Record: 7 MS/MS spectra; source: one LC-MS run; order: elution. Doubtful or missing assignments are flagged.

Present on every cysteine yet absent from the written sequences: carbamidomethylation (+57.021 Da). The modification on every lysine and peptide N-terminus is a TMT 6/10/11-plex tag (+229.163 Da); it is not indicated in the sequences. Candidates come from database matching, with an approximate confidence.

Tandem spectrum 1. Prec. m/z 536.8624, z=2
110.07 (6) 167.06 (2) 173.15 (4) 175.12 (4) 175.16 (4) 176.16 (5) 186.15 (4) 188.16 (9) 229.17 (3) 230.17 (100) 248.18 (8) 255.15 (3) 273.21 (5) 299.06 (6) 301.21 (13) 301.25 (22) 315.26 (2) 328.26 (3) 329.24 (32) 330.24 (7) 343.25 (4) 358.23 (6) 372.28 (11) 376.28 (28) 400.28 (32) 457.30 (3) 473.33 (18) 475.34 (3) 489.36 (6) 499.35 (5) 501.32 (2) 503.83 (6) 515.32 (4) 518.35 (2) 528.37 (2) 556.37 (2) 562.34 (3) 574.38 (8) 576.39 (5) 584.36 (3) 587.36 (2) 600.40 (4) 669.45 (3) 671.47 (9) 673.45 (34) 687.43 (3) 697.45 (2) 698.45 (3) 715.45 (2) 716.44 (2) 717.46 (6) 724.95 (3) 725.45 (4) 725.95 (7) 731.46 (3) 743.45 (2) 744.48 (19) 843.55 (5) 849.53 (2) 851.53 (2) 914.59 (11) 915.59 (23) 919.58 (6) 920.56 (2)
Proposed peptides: no reliable match

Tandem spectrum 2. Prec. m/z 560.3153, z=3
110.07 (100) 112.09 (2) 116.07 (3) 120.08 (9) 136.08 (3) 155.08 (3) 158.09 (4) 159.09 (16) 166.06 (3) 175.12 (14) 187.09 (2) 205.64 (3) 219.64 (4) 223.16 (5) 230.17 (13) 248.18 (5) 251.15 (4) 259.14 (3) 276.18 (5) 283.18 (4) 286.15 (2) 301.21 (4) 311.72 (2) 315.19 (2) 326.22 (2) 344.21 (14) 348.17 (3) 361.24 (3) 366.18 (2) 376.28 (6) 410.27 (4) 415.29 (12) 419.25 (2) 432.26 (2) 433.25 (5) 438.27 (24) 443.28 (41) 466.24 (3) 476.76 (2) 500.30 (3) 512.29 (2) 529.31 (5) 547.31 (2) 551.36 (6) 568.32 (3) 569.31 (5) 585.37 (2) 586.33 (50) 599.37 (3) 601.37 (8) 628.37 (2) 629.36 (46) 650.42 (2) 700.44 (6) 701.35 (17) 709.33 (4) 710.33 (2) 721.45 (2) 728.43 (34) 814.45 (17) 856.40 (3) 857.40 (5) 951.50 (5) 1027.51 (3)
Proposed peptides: unknown

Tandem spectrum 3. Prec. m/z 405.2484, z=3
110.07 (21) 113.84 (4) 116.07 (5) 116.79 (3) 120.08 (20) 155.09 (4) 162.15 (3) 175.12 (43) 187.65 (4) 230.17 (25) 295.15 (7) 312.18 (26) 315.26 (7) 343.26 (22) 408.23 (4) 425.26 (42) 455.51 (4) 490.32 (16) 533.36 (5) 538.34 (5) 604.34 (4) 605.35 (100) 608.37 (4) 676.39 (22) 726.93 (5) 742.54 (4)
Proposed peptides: no confident match

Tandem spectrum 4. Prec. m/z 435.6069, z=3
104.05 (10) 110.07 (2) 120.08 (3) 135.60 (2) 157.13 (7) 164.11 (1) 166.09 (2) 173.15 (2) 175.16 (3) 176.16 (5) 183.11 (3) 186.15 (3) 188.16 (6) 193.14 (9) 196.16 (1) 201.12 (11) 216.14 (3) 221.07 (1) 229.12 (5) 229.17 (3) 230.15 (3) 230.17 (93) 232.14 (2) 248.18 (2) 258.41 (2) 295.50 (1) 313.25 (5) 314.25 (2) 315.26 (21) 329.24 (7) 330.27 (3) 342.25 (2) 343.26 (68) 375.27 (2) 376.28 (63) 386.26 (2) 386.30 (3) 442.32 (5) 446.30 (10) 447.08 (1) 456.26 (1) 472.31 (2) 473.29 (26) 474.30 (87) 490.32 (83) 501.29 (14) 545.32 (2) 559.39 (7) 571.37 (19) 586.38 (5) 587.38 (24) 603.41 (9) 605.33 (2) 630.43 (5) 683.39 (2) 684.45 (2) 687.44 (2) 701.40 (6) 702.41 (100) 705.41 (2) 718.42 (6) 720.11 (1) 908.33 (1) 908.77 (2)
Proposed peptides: {"LMLDLNK": "probable, 90%"}
Theoretical neutral mass: 1303.7939 Da | Precursor mass error: +3.8 ppm | Order taken from the database: none
Fragment ions:
* 376.28 = y1
* 490.32 = y2
* 603.41 = y3
* 343.26 = b1
* 474.30 = b2
* 587.38 = b3
* 702.41 = b4
* 472.31 = y2-H2O
* 473.29 = y2-NH3
* 586.38 = y3-NH3
* 315.26 = a1
* 446.30 = a2
* 559.39 = a3
* 201.12 = internal-LD-CO
* 229.12 = internal-LD
* 104.05 = immonium M
* 230.17 = cleaved tag

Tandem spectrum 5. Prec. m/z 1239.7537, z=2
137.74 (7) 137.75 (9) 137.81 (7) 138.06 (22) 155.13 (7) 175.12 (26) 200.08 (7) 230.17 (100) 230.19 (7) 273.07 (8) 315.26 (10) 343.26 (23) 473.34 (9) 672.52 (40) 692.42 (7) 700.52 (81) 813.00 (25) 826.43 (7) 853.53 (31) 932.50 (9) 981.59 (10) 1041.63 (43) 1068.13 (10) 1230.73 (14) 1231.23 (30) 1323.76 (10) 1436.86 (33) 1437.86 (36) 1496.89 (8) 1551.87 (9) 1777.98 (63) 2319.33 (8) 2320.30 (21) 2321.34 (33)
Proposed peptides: unassigned

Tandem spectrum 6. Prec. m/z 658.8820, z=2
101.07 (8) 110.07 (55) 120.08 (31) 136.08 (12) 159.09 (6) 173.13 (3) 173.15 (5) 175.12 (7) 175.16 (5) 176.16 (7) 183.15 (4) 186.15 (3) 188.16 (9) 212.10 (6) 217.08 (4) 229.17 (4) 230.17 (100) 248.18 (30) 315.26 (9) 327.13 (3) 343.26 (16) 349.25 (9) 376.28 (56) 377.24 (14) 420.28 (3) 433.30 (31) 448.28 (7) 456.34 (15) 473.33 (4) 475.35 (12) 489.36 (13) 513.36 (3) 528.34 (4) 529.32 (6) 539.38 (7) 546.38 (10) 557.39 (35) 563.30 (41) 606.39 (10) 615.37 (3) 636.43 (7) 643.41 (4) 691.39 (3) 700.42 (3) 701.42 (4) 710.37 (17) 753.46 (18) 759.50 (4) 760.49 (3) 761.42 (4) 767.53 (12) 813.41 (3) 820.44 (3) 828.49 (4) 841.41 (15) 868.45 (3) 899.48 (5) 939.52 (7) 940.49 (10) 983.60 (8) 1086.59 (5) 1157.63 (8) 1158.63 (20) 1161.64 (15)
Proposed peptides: no peptide assigned
Some peaks fit a peptide that may have been co-isolated: ILTPLTDQTVNLGK/3 at m/z 657.74, with y1 376.28, y2 433.30, b2 456.34, y3 546.38, b3 557.39, y5 759.50, b5 767.53, b7 983.60

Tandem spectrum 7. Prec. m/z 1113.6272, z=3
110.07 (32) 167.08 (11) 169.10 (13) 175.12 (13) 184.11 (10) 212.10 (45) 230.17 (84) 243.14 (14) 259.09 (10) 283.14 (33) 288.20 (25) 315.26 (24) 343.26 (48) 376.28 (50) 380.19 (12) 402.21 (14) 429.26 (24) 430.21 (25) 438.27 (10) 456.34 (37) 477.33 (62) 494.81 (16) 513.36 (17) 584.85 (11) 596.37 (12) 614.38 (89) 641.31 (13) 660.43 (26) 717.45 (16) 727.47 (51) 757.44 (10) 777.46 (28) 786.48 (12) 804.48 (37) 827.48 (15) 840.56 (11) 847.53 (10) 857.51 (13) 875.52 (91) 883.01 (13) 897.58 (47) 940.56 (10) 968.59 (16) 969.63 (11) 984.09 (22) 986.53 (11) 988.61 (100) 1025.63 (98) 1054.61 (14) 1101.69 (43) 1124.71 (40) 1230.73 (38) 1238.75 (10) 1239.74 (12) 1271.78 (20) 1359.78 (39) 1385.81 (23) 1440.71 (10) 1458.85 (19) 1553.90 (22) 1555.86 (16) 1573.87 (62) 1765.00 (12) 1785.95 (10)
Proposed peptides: unknown

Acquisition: Organism of origin: Homo sapiens. Synovial tissue lysed in SDT buffer (SDS, Tris, DTT), trypsin digestion, TMT labelling, high pH reversed-phase fractionation into fractions, LC-MS/MS on Q Exactive. The sample: run type: fraction series; material: synovial tissue; mixed groups: rheumatoid arthritis pools and osteoarthritis pools; extract: high pH reversed-phase peptide fraction. The peptides result from digestion with trypsin. The spectra come from Q Exactive, and fragmentation was by HCD.